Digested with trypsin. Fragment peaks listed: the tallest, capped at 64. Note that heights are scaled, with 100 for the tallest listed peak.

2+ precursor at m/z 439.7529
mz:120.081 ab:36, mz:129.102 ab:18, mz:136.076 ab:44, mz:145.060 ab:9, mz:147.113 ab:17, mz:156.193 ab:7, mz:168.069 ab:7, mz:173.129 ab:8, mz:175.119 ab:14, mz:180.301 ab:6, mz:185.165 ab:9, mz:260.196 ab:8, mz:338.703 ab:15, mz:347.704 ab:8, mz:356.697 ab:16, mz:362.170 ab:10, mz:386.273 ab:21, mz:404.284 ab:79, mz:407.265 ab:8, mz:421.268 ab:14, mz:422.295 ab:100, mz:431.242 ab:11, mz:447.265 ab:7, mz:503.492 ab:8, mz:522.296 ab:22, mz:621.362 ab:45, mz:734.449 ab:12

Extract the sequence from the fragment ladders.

The precursor sits at m/z 439.7529 with charge 2+, so the neutral mass is 877.491 Da.

y ions read from the C-terminal end; the starting point is water plus a proton (19.018):
y1 147.113: +128.095 = K
y2 260.196: +113.083 = L/I
y3 407.265: +147.069 = F
y4 522.296: +115.031 = D
y5 621.362: +99.066 = V
y6 734.449: +113.087 = L/I
Intact peptide (MH+) less the final y ion: 144.05 = a gap, perhaps G + S

The steps fix [144.05]LVDFLK, where a mass stands for residues that they leave open. Read L as L or I.

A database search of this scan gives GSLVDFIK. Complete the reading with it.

GS accounts for the 144.05 gap (calc. 144.053).
The whole peptide comes to 877.491 Da, against 877.491 measured.

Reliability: high, 98%
Peak identities:
y_1	147.113
y_2	260.196
y_3	407.265
y_4	522.296
y_5	621.362
y_6	734.449
b_2	145.060
y_1-H2O	129.102
precursor-NH3++	431.242
int VDF	362.170
immonium F	120.081